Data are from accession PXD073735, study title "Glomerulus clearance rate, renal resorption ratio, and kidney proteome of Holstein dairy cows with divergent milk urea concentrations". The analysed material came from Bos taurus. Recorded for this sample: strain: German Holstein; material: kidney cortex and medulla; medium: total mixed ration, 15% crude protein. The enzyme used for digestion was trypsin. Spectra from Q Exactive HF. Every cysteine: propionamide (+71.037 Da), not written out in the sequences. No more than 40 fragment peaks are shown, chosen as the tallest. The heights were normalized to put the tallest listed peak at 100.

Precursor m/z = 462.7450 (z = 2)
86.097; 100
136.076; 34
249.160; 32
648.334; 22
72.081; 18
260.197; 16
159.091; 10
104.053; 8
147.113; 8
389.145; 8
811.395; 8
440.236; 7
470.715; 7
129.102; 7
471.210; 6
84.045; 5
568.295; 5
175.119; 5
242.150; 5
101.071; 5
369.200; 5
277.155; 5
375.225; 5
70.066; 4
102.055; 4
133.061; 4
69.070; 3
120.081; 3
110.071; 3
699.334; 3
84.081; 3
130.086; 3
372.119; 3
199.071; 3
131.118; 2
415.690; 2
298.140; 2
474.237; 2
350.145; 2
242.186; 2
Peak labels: 86.097: imm L/I | 136.076: imm Y | 249.160: a2 | 648.334: y5 | 260.197: y2 | 159.091: imm W | 147.113: y1 | 389.145: internal WSD | 811.395: y6 | 129.102: y1-H2O | 277.155: b2 | 375.225: y3 | 84.081: imm K-NH3 | 130.086: y1-NH3 | 242.186: y2-H2O
Peptide candidates: {"IYWSDLK": "95%"}
Modified residues: none
Elemental formula: C45H65N9O12
Precursor error: +0.2 ppm
Explained intensity: 69%
Bonds covered: 5 of 6
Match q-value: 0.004
Protein match: Low-density lipoprotein receptor-related protein 2 (LRP2, F1N6H1)
Residues: 4241-4247
Species: Bos taurus
Precursor neutral mass: 923.475 Da
Residues the ladder does not order: W3-S4
Another precursor seems to contribute: ESVLQMMQAGHR (3+), giving 175.119: y1 | 369.200: y3 | 440.236: y4 | 568.295: y5 | 699.334: y6